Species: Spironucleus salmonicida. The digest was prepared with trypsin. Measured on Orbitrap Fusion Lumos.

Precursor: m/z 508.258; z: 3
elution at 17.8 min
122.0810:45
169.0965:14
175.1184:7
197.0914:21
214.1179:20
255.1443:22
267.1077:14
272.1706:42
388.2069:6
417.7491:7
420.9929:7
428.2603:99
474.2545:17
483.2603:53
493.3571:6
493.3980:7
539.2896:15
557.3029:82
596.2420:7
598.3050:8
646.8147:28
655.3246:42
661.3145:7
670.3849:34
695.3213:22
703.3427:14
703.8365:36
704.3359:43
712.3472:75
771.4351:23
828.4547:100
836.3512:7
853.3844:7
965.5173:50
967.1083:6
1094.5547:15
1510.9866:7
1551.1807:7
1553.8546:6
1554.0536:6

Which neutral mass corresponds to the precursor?
First m/z − 1.00728, then × 3: 1521.752 Da.

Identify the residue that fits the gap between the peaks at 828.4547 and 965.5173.
With a residue mass of 137.0589, histidine (H) matches the gap of 137.0626.

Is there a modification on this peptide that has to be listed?
No reportable modification.

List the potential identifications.
VNNTEHGTIEGVPR (high)

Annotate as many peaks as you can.
175.12 y1+
197.09 b2-NH3+
214.12 b2+
255.14 y2-NH3+
267.11 internal EH
272.17 y2+
428.26 y4+
474.25 y9-H2O++
483.26 y9++
539.29 y5-H2O+
557.30 y5+
598.31 y11++
646.81 y12-NH3++
655.32 y12++
670.38 y6+
703.34 y13-H2O++
703.84 y13-NH3++
704.34 y13-NH3++ isotope
712.35 y13++
771.44 y7+
828.45 y8+
836.35 b8-NH3+
853.38 b8+
965.52 y9+
1094.55 y10+

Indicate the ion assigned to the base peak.
The identity of the m/z 828.4547 peak is y8+: the last 8 residues (GTIEGVPR), charge 1+.

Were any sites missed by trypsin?
No, none.